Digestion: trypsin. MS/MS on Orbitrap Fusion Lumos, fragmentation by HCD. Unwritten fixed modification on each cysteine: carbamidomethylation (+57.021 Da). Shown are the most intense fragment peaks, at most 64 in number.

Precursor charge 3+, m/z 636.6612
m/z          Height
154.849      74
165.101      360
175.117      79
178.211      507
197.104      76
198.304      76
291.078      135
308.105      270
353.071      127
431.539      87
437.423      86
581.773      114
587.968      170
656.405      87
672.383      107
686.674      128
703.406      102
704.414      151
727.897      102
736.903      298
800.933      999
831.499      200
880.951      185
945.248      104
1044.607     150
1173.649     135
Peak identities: nothing assigned
Candidate peptides: no confident match
Neutral mass: 1906.962 Da